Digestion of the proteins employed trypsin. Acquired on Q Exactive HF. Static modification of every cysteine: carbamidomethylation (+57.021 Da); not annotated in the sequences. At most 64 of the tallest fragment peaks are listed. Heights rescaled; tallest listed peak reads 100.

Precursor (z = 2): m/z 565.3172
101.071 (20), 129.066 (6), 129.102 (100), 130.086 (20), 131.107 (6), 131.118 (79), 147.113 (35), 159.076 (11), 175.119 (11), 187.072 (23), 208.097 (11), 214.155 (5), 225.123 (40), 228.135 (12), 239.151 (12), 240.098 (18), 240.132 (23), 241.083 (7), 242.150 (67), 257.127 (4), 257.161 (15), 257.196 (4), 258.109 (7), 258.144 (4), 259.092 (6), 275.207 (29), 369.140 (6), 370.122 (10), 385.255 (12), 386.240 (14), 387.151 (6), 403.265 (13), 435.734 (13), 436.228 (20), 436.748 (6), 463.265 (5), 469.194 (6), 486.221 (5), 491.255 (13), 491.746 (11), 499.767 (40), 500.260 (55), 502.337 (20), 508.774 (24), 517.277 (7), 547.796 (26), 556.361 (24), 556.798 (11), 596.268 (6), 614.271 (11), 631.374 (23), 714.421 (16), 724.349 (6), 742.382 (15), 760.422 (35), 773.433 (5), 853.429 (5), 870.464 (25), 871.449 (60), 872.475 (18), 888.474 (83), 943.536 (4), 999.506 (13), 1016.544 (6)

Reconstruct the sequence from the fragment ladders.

For the precursor at m/z 565.3172 in charge state 2+, the neutral mass is 1128.620 Da.

y-ion ladder, read starting at the C-terminus, from H2O plus a proton (19.018):
y1 147.113: +128.095 = K
y2 275.207: +128.094 = K
y3 403.265: +128.058 = Q
y4 502.337: +99.072 = V
y5 631.374: +129.037 = E
y6 760.422: +129.048 = E
y7 888.474: +128.052 = Q
y8 1016.544: +128.070 = Q
The whole peptide (MH+) lies 113.08 above the last y ion, matching L/I

Peptide: LQQEEVQKK | calculated mass: 1128.614 Da. The masses do not tell L from I, so that choice is not read from the ladders.

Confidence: 0.99
Fragment assignments: 129.102 is y1-H2O, 888.474 is y7, 242.150 is b2, 871.449 is y7-NH3, 500.260 is y8-NH3^2+, 499.767 is y8-H2O^2+, 225.123 is b2-NH3, 760.422 is y6, 147.113 is y1, 275.207 is y2, 870.464 is y7-H2O, 508.774 is y8^2+, 631.374 is y5, 130.086 is y1-NH3, 101.071 is imm. Q, 436.228 is y7-NH3^2+, 502.337 is y4, 240.098 is internal QE-H2O, 257.161 is internal QK, 386.240 is y3-NH3, 435.734 is y7-H2O^2+, 403.265 is y3, 999.506 is y8-NH3, 385.255 is y3-H2O, 228.135 is internal VQ, 556.798 is precursor-NH3^2+, 258.109 is internal QE, 241.083 is internal EE-H2O, 369.140 is internal QEE-H2O, 259.092 is internal EE, 387.151 is internal QEE, 1016.544 is y8, 214.155 is a2, 486.221 is internal QEEV, 257.196 is y2-H2O